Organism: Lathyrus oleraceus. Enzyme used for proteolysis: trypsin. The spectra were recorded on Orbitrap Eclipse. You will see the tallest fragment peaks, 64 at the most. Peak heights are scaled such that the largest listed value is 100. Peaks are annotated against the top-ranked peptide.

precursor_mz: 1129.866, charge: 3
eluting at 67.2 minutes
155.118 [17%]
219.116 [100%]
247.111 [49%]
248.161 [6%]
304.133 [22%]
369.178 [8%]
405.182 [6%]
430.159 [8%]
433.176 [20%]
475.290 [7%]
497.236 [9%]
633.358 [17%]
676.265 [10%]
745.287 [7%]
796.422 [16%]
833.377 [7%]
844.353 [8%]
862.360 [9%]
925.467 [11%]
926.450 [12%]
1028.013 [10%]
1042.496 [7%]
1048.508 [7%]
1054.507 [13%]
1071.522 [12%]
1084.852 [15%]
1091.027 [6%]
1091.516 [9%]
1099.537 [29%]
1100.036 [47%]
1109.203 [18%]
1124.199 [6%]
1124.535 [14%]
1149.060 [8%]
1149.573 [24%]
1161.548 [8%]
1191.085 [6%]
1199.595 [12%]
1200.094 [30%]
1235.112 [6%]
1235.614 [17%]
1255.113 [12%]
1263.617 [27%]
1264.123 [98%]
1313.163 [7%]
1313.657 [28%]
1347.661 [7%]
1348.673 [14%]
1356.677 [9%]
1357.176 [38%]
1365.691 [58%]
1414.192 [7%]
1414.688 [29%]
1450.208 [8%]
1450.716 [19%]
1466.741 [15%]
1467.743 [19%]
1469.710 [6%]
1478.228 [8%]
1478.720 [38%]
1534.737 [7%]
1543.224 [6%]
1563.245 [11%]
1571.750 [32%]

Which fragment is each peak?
[(248.161, "y2 +TK"), (475.290, "y4 +NL"), (633.358, "y6 +GT"), (796.422, "y7 +Y"), (925.467, "y8 +E"), (1054.507, "y9 +E"), (1365.691, "y12 +PTL"), (1466.741, "y13 +T"), (1099.537, "y21++"), (1149.060, "y22++ +V"), (1199.595, "y23++ +T"), (1235.112, "y24++ +A"), (1263.617, "y25++ +G"), (1313.163, "y26++ +V"), (1356.677, "y27++ +S"), (1414.192, "y28++ +D"), (1478.228, "y30++ +GA"), (247.111, "b2 +M(ox)V"), (304.133, "b3 +G"), (433.176, "b4 +E"), (676.265, "b7 +GAD"), (862.360, "b9 +SV"), (1149.573, "y10-H2O"), (1348.673, "y12-NH3"), (1091.027, "y21-NH3++"), (1191.085, "y23-NH3++"), (1255.113, "y25-NH3++"), (1469.710, "y30-NH3++"), (369.178, "b4-CH4SO"), (497.236, "b6-CH4SO"), (745.287, "b8-H2O"), (844.353, "b9-H2O"), (219.116, "a2"), (405.182, "a4"), (1124.199, "p-NH3+++"), (1100.036, "y21++ M+1"), (1124.535, "p-NH3+++ M+1"), (1200.094, "y23++ M+1"), (1235.614, "y24++ M+1"), (1467.743, "y13 M+1")]

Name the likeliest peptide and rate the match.
  M(ox)VGEGADSVGATVGSGSSNNKTPTLEEYGTNLTK [0.99]

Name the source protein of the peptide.
Uncharacterized protein (KIW84_071019, A0A9D4VH92, Pisum sativum), residues 236 to 269.